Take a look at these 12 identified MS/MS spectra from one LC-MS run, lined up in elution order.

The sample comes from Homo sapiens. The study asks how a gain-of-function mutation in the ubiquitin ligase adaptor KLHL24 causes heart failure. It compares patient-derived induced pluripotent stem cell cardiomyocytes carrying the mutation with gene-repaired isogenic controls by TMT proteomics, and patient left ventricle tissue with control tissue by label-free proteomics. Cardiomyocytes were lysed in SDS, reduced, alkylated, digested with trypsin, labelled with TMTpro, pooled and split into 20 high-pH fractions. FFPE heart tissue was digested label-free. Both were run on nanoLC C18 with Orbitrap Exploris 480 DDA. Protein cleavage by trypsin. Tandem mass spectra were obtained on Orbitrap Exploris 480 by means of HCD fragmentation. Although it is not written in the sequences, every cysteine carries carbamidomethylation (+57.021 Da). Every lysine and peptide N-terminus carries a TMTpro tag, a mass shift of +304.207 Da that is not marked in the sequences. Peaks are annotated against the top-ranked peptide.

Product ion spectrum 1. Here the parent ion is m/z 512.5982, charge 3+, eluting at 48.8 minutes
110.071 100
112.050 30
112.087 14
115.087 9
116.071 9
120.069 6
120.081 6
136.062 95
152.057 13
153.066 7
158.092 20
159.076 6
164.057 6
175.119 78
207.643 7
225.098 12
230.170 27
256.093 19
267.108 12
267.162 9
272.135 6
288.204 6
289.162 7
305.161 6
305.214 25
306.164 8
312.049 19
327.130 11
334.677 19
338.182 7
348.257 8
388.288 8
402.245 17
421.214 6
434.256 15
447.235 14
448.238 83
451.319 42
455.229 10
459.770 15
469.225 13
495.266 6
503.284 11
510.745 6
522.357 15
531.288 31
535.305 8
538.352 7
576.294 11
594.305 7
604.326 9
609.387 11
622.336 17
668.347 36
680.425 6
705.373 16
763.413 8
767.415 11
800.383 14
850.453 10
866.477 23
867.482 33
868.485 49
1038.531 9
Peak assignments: 175.119 y1+ +R; 289.162 y2+ +N; 402.245 y3+ +L; 531.288 y4+ +E; 668.347 y5+ +H; 334.677 y5++; 767.415 y6+ +V; 434.256 b1+ +E; 535.305 b2+ +T; 622.336 b3+ +S; 158.092 y1-NH3+; 272.135 y2-NH3+; 850.453 y7-CH4SO+; 1038.531 y9-CH4SO+; 604.326 b3-H2O+; 705.373 b4-CH4SO+; 110.071 immonium H; 112.087 immonium R-NH3; 305.214 cleaved tag
Possible identities:
1) ETSM(+15.99)VHELNR (confidence 99%)
Elemental formula: C57[13C]7H107N17[15N]2O22S
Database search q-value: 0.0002
Protein: Protein transport protein Sec61 subunit alpha isoform 1 (SEC61A1, P61619)
Residues: 406-415
Observed mass: 1534.773 Da

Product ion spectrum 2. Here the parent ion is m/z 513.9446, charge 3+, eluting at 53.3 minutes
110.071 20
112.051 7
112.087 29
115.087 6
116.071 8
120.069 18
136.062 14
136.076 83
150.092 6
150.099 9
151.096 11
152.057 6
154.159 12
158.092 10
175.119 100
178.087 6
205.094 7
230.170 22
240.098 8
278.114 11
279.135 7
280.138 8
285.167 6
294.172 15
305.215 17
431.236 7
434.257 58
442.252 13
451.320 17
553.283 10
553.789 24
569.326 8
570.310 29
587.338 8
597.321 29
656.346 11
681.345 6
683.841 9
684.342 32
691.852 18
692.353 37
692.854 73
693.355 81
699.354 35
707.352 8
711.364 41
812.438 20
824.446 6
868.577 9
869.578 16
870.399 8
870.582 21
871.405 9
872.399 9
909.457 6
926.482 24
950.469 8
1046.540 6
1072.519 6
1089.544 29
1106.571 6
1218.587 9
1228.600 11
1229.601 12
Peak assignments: 175.119 y1+ +R; 587.338 y4+ +QQR; 294.172 y4++; 1106.571 y8+; 553.789 y8++; 434.257 b1+ +E; 597.321 b2+ +Y; 711.364 b3+ +N; 824.446 b4+ +L; 158.092 y1-NH3+; 442.252 y3-NH3+; 570.310 y4-NH3+; 699.354 y5-NH3+; 812.438 y6-NH3+; 926.482 y7-NH3+; 1089.544 y8-NH3+; 693.355 b3-H2O+; 569.326 a2+; 278.114 int(YN); 285.167 int(QR); 112.087 immonium R-NH3; 136.076 immonium Y; 305.215 cleaved tag
Possible identities:
1) EYNLEQQRR (confidence 99%)
Elemental formula: C59[13C]7H107N19[15N]2O21
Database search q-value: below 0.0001
Protein: E3 ubiquitin-protein ligase HUWE1 (HUWE1, Q7Z6Z7)
Residues: 3647-3655
Observed mass: 1538.812 Da

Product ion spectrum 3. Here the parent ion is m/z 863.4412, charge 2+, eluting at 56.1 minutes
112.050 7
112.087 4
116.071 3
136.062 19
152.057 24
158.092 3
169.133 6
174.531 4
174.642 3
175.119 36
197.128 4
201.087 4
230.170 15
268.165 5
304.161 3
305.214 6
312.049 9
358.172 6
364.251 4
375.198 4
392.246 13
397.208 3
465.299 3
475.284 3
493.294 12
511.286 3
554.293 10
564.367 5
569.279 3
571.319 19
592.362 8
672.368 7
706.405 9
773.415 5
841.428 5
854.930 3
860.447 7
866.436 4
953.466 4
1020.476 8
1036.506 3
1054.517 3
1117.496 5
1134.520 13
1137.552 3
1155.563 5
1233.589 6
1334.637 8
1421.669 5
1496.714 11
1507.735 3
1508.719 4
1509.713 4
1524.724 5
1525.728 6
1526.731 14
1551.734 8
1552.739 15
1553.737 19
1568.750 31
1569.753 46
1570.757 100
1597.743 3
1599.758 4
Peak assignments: 175.119 y1+ +R; 304.161 y2+ +E; 375.198 y3+ +A; 571.319 y5+ +PV; 672.368 y6+ +T; 773.415 y7+ +T; 860.447 y8+ +S; 1020.476 y9+ +C; 1134.520 y10+ +N; 1233.589 y11+ +V; 1334.637 y12+ +T; 392.246 b1+ +S; 493.294 b2+ +T; 592.362 b3+ +V; 706.405 b4+ +N; 866.436 b5+ +C; 953.466 b6+ +S; 1054.517 b7+ +T; 1155.563 b8+ +T; 158.092 y1-NH3+; 358.172 y3-NH3+; 554.293 y5-NH3+; 1117.496 y10-NH3+; 475.284 b2-H2O+; 1036.506 b7-H2O+; 1137.552 b8-H2O+; 364.251 a1+; 465.299 a2+; 564.367 a3+; 854.930 precursor-NH3++; 268.165 int(PVA); 397.208 int(PVAE); 112.087 immonium R-NH3; 305.214 cleaved tag
Possible identities:
1) STVNCSTTPVAER (confidence 99%)
Elemental formula: C64[13C]7H121N19[15N]2O26S
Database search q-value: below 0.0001
Protein: Nuclear pore complex protein Nup88 (NUP88, Q99567)
Residues: 151-163
Observed mass: 1724.868 Da

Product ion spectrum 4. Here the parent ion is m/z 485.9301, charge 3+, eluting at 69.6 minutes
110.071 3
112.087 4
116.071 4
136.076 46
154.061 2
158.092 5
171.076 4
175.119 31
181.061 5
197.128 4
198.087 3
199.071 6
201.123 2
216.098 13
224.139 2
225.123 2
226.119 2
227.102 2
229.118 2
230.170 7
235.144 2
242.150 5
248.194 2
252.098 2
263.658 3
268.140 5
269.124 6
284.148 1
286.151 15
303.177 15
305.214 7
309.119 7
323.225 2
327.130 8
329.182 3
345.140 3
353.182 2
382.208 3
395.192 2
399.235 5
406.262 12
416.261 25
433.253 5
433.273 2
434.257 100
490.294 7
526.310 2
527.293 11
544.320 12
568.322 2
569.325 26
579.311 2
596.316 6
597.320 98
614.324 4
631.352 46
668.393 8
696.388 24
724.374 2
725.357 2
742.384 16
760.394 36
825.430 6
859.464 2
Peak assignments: 175.119 y1+ +R; 303.177 y2+ +Q; 416.261 y3+ +L; 544.320 y4+ +Q; 631.352 y5+ +S; 760.394 y6+ +E; 859.464 y7+ +V; 434.257 b1+ +E; 597.320 b2+ +Y; 696.388 b3+ +V; 825.430 b4+ +E; 158.092 y1-NH3+; 286.151 y2-NH3+; 399.235 y3-NH3+; 526.310 y4-H2O+; 527.293 y4-NH3+; 614.324 y5-NH3+; 742.384 y6-H2O+; 579.311 b2-H2O+; 406.262 a1+; 569.325 a2+; 668.393 a3+; 198.087 int(SQ-H2O); 201.123 int(VE-CO); 216.098 int(SQ); 229.118 int(VE); 242.150 int(QL); 327.130 int(ESQ-H2O); 329.182 int(SQL); 345.140 int(ESQ); 112.087 immonium R-NH3; 136.076 immonium Y; 305.214 cleaved tag
Possible identities:
1) EYVESQLQR (confidence 99%)
Elemental formula: C57[13C]7H103N15[15N]2O21
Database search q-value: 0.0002
Protein: Thioredoxin domain-containing protein 5 (TXNDC5, Q8NBS9)
Residues: 288-296
Observed mass: 1454.768 Da

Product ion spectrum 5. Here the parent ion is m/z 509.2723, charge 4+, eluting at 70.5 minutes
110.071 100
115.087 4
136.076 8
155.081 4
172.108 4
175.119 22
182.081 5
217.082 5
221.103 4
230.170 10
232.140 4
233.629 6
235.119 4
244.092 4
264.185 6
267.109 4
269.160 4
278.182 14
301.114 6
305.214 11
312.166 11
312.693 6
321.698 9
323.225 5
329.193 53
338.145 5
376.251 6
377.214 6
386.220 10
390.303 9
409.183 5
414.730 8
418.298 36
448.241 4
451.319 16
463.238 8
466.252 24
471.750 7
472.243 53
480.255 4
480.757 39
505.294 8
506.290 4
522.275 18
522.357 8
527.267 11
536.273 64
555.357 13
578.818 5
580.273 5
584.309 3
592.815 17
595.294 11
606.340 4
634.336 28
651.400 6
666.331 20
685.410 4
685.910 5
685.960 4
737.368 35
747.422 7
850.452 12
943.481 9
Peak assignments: 175.119 y1+ +R; 232.140 y2+ +G; 329.193 y3+ +P; 466.252 y4+ +H; 233.629 y4++; 595.294 y5+ +E; 666.331 y6+ +A; 737.368 y7+ +A; 850.452 y8+ +L; 418.298 b1+ +L; 555.357 b2+ +H; 278.182 b2++; 321.698 b3++ +S; 386.220 b4++ +E; 414.730 b5++ +G; 943.481 b6+ +D; 472.243 b6++; 536.273 b7++ +Q; 592.815 b8++ +L; 312.166 y3-NH3+; 448.241 y4-H2O+; 312.693 b3-H2O++; 377.214 b4-H2O++; 463.238 b6-H2O++; 527.267 b7-H2O++; 390.303 a1+; 155.081 int(PG); 217.082 int(SE); 235.119 int(HP); 244.092 int(DQ); 267.109 int(EH); 301.114 int(GDQ); 338.145 int(AEH); 409.183 int(AAEH); 110.071 immonium H; 305.214 cleaved tag
Possible identities:
1) LHSEGDQLLAAEHPGR (confidence 99%)
Elemental formula: C81[13C]7H141N25[15N]2O28
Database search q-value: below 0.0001
Protein: Periplakin (PPL, O60437)
Residues: 273-288
Observed mass: 2033.060 Da

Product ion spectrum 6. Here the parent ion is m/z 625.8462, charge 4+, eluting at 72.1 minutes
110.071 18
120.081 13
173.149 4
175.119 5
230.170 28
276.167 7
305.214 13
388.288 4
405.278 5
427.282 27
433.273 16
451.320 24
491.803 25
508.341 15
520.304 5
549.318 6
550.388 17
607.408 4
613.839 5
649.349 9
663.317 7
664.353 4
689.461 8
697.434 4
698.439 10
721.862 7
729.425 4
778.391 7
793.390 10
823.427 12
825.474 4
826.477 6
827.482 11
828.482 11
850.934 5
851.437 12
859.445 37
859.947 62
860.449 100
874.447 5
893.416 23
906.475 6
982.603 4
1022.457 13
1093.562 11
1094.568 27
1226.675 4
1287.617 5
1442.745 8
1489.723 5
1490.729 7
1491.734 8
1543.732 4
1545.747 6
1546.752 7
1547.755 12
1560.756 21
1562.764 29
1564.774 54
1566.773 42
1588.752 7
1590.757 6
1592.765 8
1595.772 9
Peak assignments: 451.320 y1+ +K; 508.341 y2+ +G; 607.408 y3+ +V; 729.425 y10++; 664.353 b3+ +ETE; 793.390 b4+ +E; 906.475 b5+ +L; 874.447 b12-NH3++; 110.071 immonium H; 305.214 cleaved tag
Possible identities:
1) ETEELHHDRVTLEVGK (confidence 90%)
Elemental formula: C96[13C]14H180N26[15N]4O35
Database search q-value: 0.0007
Protein: Endothelial differentiation-related factor 1 (EDF1, O60869)
Residues: 64-79
Observed mass: 2499.356 Da
Probable second peptide in the scan: QSEEDEFRVK (3+), giving 520.304 b2+; 550.388 y2+; 649.349 b3+; 778.391 b4+; 893.416 b5+; 982.603 y5+; 1022.457 b6+; 1226.675 y7+; 1442.745 y9+

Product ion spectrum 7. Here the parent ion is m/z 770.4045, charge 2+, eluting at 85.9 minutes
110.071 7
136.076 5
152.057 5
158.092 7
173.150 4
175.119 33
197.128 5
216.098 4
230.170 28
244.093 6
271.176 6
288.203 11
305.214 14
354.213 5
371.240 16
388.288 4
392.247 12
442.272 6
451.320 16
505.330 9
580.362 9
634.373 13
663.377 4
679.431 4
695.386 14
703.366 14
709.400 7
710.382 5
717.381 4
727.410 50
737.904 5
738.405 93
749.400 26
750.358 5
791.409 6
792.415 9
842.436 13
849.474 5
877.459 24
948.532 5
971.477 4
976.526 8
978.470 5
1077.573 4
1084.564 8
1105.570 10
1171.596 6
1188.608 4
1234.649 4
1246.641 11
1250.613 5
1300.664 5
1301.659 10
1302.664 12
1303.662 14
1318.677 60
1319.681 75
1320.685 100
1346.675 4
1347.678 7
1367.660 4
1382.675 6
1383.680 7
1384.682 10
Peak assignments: 175.119 y1+ +R; 288.203 y2+ +L; 791.409 y6+; 392.247 b1+ +S; 505.330 b2+ +L; 634.373 b3+ +E; 749.400 b4+ +D; 877.459 b5+ +Q; 976.526 b6+ +V; 1105.570 b7+ +E; 158.092 y1-NH3+; 271.176 y2-NH3+; 371.240 y3-CH4SO+; 727.410 y6-CH4SO+; 842.436 y7-CH4SO+; 971.477 y8-CH4SO+; 1084.564 y9-CH4SO+; 1188.608 b8-CH4SO+; 1347.678 b9-H2O+; 948.532 a6+; 1077.573 a7+; 738.405 precursor-CH4SO++; 305.214 cleaved tag
Possible identities:
1) SLEDQVEM(+15.99)LR (confidence 99%)
Elemental formula: C58[13C]7H111N15[15N]2O23S
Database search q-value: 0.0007
Protein: Glucosidase 2 subunit beta (PRKCSH, P14314)
Residues: 168-177
Observed mass: 1538.794 Da

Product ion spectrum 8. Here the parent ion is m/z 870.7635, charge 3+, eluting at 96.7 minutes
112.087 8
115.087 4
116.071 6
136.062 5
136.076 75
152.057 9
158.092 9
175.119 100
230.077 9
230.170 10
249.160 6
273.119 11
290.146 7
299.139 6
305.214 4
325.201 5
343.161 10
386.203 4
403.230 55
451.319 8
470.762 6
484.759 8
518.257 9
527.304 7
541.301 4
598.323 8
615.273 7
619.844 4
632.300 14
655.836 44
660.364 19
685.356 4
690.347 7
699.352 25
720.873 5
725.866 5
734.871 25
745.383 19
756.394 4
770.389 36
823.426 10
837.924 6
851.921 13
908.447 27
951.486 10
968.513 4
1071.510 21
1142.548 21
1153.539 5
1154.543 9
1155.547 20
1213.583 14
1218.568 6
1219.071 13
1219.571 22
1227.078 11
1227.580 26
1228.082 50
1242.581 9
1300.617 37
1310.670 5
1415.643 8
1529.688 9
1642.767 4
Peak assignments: 175.119 y1+ +R; 290.146 y2+ +D; 403.230 y3+ +L; 518.257 y4+ +D; 632.300 y5+ +N; 745.383 y6+ +L; 908.447 y7+ +Y; 1071.510 y8+ +Y; 1142.548 y9+ +A; 1213.583 y10+ +A; 1300.617 y11+ +S; 1415.643 y12+ +D; 1529.688 y13+ +N; 1642.767 y14+ +L; 968.513 b5+; 484.759 b5++; 541.301 b6++ +L; 598.323 b7++ +N; 1310.670 b8+ +D; 655.836 b8++; 699.352 b9++ +S; 734.871 b10++ +A; 770.389 b11++ +A; 851.921 b12++ +Y; 158.092 y1-NH3+; 273.119 y2-NH3+; 386.203 y3-NH3+; 615.273 y5-NH3+; 660.364 b3-NH3+; 823.426 b4-NH3+; 951.486 b5-NH3+; 690.347 b9-H2O++; 725.866 b10-H2O++; 230.077 int(ND); 343.161 int(LND); 112.087 immonium R-NH3; 136.076 immonium Y; 305.214 cleaved tag
Possible identities:
1) SREYQLNDSAAYYLNDLDR (confidence 99%)
Elemental formula: C107[13C]7H173N29[15N]2O39
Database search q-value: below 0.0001
Protein: Guanine nucleotide-binding protein G(i) subunit alpha-1 (GNAI1, P63096)
Residues: 143-161
Observed mass: 2609.269 Da

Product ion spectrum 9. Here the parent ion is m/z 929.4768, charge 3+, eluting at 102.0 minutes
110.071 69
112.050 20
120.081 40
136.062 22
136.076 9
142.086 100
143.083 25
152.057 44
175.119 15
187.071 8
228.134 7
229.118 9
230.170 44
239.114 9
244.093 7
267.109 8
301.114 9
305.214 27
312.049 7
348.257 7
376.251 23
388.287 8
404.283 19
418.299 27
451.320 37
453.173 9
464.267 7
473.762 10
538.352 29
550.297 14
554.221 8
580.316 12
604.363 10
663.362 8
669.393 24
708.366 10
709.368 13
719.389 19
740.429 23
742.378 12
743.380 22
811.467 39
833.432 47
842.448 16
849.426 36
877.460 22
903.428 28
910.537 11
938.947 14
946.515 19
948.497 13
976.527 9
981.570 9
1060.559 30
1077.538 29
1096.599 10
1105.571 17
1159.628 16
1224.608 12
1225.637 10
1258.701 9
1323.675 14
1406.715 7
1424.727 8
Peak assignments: 451.320 y1+ +K; 538.352 y2+ +S; 669.393 y3+ +M; 740.429 y4+ +A; 811.467 y5+ +A; 910.537 y6+ +V; 981.570 y7+ +A; 1096.599 y8+ +D; 1225.637 y9+ +E; 376.251 b1+ +A; 663.362 b4+ +TGE; 849.426 b6+ +AD; 948.497 b7+ +V; 1077.538 b8+ +E; 1224.608 b9+ +F; 1323.675 b10+ +V; 1424.727 b11+ +T; 903.428 b14++ +HED; 938.947 b15++ +A; 1406.715 b11-H2O+; 348.257 a1+; 453.173 int(HEDA); 110.071 immonium H; 120.081 immonium F; 305.214 cleaved tag
Possible identities:
1) ATGEADVEFVTHEDAVAAMSK (confidence 99%)
Elemental formula: C108[13C]14H194N26[15N]4O41S
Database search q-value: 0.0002
Protein: Heterogeneous nuclear ribonucleoprotein H3 (HNRNPH3, P31942)
Residues: 233-253
Observed mass: 2785.409 Da

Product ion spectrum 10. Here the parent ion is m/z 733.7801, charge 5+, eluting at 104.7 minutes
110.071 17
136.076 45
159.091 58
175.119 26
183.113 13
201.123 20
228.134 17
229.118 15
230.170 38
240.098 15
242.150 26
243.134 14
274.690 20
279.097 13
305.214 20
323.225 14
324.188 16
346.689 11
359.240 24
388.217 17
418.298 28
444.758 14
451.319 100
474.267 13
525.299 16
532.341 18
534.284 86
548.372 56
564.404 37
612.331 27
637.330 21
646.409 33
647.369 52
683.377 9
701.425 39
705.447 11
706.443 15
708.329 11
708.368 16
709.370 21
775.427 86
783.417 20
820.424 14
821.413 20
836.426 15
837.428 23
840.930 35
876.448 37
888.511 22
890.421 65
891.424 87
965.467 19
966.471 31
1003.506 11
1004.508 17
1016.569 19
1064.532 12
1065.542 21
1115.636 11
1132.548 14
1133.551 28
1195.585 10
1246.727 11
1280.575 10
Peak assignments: 451.319 y1+ +K; 564.404 y2+ +I; 683.377 y8++; 783.417 y10++ +AE; 840.930 y11++ +D; 876.448 y12++ +A; 534.284 b2+ +ND; 647.369 b3+ +L; 775.427 b4+ +Q; 888.511 b5+ +L; 1016.569 b6+ +Q; 1115.636 b7+ +V; 305.214 cleaved tag
Possible identities:
1) NDLQLQVQAEQDNLADAEERCDQLIK (confidence 90%)
Elemental formula: C141[13C]14H256N40[15N]4O55S
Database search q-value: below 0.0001
Protein: Myosin-7 (MYH7, P12883)
Residues: 885-910
Observed mass: 3663.864 Da
Probable second peptide in the scan: GYSYDLEVEQAYDLAR (3+), giving 175.119 y1+; 359.240 y3+; 474.267 y4+; 525.299 b2+; 612.331 b3+; 637.330 y5+; 708.368 y6+; 836.426 y7+; 890.421 b5+; 965.467 y8+; 1003.506 b6+; 1064.532 y9+; 1132.548 b7+

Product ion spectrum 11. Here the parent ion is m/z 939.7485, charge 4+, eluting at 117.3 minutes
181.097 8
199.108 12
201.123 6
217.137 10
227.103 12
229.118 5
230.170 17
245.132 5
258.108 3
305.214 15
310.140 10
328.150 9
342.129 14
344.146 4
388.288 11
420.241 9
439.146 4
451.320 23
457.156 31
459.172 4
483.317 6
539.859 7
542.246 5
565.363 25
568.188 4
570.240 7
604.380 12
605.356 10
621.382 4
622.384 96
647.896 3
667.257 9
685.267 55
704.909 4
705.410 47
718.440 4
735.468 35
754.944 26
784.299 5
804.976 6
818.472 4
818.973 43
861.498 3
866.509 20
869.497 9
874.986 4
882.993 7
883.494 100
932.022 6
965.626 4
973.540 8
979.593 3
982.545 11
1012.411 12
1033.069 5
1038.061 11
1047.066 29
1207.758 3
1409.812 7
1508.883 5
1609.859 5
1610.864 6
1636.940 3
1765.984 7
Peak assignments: 451.320 y1+ +K; 565.363 y2+ +N; 622.384 y3+ +G; 735.468 y4+ +L; 866.509 y5+ +M; 979.593 y6+ +I; 420.241 b1+ +D; 965.626 b3+ +LK; 483.317 b3++; 539.859 b4++ +I; 1207.758 b5+ +E; 604.380 b5++; 647.896 b6++ +S; 1409.812 b7+ +D; 705.410 b7++; 1508.883 b8+ +V; 754.944 b8++; 1636.940 b9+ +Q; 818.973 b9++; 1765.984 b10+ +E; 883.494 b10++; 932.022 b11++ +P; 982.545 b12++ +T; 1047.066 b13++ +E; 605.356 y3-NH3+; 718.440 y4-NH3+; 874.986 b10-NH3++; 973.540 b12-H2O++; 1038.061 b13-H2O++; 181.097 int(PT-H2O); 199.108 int(PT); 201.123 int(DL-CO); 217.137 int(IM-CO); 227.103 int(EP); 229.118 int(DL); 245.132 int(IM); 258.108 int(QE); 310.140 int(EPT-H2O); 328.150 int(EPT); 342.129 int(PED); 344.146 int(DDL); 457.156 int(PEDD); 459.172 int(DDLD); 570.240 int(PEDDL); 685.267 int(PEDDLD); 305.214 cleaved tag
Possible identities:
1) DLKIESDVQEPTEPEDDLDIMLGNK (confidence 99%)
Elemental formula: C144[13C]21H270N32[15N]6O57S
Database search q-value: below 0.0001
Protein: Eukaryotic translation initiation factor 2 subunit 2 (EIF2S2, P20042)
Residues: 100-124
Observed mass: 3754.965 Da

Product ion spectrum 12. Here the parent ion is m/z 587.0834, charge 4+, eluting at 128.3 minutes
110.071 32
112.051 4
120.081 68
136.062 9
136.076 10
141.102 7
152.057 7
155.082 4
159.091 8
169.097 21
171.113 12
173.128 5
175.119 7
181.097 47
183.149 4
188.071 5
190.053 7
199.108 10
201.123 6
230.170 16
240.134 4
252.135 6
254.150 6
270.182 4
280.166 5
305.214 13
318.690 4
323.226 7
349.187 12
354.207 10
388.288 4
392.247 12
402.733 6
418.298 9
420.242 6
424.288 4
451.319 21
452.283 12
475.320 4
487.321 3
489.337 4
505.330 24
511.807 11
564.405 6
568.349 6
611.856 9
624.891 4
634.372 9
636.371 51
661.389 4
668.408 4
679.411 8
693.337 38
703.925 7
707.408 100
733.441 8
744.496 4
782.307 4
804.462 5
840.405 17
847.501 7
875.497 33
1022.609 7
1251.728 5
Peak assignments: 175.119 y1+ +R; 1022.609 y6+; 511.807 y6++; 568.349 y7++ +L; 624.891 y8++ +L; 668.408 y9++ +S; 703.925 y10++ +A; 420.242 b1+ +D; 693.337 b4+ +ASD; 840.405 b5+ +F; 875.497 y13-H2O++; 392.247 a1+; 120.081 immonium F; 305.214 cleaved tag
Possible identities:
1) DASDFVASLLPFGNKR (confidence 99%)
Elemental formula: C94[13C]14H171N23[15N]4O30
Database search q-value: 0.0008
Protein: Rho GTPase-activating protein 6 (ARHGAP6, O43182)
Residues: 307-322
Observed mass: 2344.304 Da